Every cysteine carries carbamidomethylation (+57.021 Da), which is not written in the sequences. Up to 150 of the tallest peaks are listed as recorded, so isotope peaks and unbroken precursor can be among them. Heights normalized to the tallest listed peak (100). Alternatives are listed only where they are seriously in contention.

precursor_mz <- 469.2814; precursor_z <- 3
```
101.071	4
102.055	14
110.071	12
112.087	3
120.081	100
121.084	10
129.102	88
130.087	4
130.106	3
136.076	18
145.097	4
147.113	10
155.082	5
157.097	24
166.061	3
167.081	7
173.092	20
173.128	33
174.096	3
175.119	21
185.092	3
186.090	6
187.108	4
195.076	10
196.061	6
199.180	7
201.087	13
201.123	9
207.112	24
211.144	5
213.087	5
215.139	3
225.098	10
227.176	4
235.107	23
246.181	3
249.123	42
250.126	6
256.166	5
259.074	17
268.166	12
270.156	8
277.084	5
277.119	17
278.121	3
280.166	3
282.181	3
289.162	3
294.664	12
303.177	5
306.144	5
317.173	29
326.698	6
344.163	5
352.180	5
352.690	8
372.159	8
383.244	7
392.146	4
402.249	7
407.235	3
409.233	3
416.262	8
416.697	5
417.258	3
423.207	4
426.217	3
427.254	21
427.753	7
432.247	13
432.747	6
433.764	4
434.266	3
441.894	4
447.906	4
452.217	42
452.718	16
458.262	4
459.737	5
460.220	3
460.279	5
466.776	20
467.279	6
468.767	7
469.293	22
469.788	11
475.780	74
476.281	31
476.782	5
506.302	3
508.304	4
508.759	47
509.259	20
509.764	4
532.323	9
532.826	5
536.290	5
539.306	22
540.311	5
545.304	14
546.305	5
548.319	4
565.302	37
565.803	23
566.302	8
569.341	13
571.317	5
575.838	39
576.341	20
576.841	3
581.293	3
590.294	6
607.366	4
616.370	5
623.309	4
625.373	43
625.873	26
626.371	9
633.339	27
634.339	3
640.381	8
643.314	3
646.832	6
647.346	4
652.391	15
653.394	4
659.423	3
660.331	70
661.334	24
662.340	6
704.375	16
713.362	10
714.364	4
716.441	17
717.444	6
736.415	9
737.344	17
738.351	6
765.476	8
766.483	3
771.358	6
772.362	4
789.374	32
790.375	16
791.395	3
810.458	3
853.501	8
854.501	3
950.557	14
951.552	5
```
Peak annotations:
110.07  Imm-H
112.09  Imm-R-NH3
129.10  a2
130.11  a2 M+1
157.10  b2
175.12  y1
256.17  b3
427.25  y8(2+)
427.75  y8(2+) M+1
466.78  y9-H2O(2+)
467.28  y9-H2O(2+) M+1
475.78  y9(2+)
476.28  y9(2+) M+1
476.78  y9(2+) M+2
532.32  y10(2+)
532.83  y10(2+) M+1
575.84  y11(2+)
576.34  y11(2+) M+1
576.84  y11(2+) M+2
625.37  y12(2+)
625.87  y12(2+) M+1
626.37  y12(2+) M+2
659.42  y6
716.44  y7
717.44  y7 M+1
853.50  y8
854.50  y8 M+1
950.56  y9
951.55  y9 M+1
Best candidate: GVVSLPHGTGKVVR
Estimated confidence: secure
Next best: none found
PTMs: none
Monoisotopic mass: 1404.8201 Da
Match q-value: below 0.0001
Source protein: Large ribosomal subunit protein uL1 (rplA, A0A139L2Y7)
Organism: Bacteroides intestinalis
Precursor neutral mass: 1404.822 Da

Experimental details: Proteins were digested with trypsin. The spectra come from Orbitrap Exploris 480, and fragmentation was by HCD.